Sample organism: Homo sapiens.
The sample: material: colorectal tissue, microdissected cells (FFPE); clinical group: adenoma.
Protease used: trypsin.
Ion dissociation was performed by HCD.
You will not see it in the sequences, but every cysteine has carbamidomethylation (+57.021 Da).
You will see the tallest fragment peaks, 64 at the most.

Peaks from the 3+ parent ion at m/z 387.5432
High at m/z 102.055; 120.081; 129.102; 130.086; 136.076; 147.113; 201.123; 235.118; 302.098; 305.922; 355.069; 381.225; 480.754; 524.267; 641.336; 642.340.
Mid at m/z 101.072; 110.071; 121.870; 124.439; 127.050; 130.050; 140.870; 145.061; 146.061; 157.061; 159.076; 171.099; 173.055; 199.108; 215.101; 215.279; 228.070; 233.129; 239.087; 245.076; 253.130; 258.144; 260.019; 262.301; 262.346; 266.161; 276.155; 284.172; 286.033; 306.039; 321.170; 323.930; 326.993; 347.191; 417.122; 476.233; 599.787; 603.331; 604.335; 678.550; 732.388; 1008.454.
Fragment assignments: immonium Q at 101.07; immonium E at 102.06; y(1)-H2O at 129.10; y(1)-NH3 at 130.09; y(1) at 147.11; b(2) at 201.12; y(2)-H2O at 258.14; y(2) at 276.16; y(3) at 347.19; y(4) at 476.23; y(8)^2+ at 480.75; y(9)^2+ at 524.27; y(5) at 604.34; y(6) at 732.39
Best match: LSDLQKEAEK
Estimated confidence: very high, 99%
Modified residues: none
Formula: C49H85N13O19
Calculated mass: 1159.6085 Da
Precursor error: -0.6 ppm
Matched intensity: 39%
Source protein: Spectrin beta chain, non-erythrocytic 1 (SPTBN1, Q01082)
Species: Homo sapiens
Neutral mass: 1159.608 Da